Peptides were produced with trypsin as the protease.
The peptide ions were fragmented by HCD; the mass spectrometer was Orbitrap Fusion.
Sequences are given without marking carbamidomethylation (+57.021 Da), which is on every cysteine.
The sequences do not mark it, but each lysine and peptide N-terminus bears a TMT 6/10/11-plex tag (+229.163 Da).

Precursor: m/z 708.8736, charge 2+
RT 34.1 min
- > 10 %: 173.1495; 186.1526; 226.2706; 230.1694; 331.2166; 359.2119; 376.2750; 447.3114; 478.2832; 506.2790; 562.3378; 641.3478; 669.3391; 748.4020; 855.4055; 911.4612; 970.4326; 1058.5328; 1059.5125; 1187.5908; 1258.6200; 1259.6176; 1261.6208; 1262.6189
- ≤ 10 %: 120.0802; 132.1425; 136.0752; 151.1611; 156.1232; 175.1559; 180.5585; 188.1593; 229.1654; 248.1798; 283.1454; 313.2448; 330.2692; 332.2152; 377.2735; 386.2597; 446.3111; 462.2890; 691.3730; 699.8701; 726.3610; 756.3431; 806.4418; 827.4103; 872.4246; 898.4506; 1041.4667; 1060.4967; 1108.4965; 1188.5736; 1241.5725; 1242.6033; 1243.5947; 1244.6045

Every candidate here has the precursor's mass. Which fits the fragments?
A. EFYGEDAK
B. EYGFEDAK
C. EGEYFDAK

Result: A, EFYGEDAK. Per candidate, the matched b and y ions number 14 for A, 10 for B and 8 for C.

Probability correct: 0.99
Peak identities: 230.17 intact tag, 447.31 y2, 359.21 b1, 970.43 b6, 506.28 b2, 331.22 a1, 748.40 y5, 1058.53 y7, 376.28 y1, 911.46 y6, 562.34 y3, 669.34 b3, 478.28 a2, 855.41 b5, 641.35 a3, 827.41 a5, 1041.47 b7, 726.36 b4, 136.08 imm. Y, 691.37 y4, 120.08 imm. F, 699.87 p-H2O 2+